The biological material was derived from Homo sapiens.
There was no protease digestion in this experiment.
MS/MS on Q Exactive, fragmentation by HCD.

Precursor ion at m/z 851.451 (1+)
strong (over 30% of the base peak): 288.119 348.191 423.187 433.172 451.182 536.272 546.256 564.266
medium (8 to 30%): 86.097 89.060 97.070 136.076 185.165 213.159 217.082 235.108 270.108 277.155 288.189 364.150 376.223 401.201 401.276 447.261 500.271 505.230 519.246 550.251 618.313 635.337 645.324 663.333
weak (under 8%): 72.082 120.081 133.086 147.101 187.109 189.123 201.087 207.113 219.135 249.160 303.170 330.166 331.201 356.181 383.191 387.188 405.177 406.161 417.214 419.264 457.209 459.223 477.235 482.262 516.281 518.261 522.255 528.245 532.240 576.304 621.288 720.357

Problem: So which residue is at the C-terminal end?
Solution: L/I, leucine or isoleucine.

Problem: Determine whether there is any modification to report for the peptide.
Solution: No.

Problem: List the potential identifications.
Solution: SEAYLVGL (near certain)

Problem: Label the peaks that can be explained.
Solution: 189.123 y2 +GL | 288.189 y3 +V | 401.276 y4 +L | 217.082 b2 +SE | 288.119 b3 +A | 451.182 b4 +Y | 564.266 b5 +L | 663.333 b6 +V | 720.357 b7 +G | 433.172 b4-18 | 546.256 b5-18 | 645.324 b6-18 | 423.187 a4 | 536.272 a5 | 635.337 a6 | 185.165 int LV-28 | 201.087 int EA | 207.113 int AY-28 | 213.159 int LV | 235.108 int AY | 249.160 int YL-28 | 277.155 int YL | 348.191 int AYL | 364.150 int EAY | 376.223 int YLV | 447.261 int AYLV | 477.235 int EAYL | 72.082 immonium V | 86.097 immonium L/I | 136.076 immonium Y

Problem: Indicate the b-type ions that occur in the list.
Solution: b2, b3, b4, b5, b6 and b7.

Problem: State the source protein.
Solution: Histone H3.3 (H3-3A, P84243), residues 97 to 104; number of other genes with the same peptide: 2.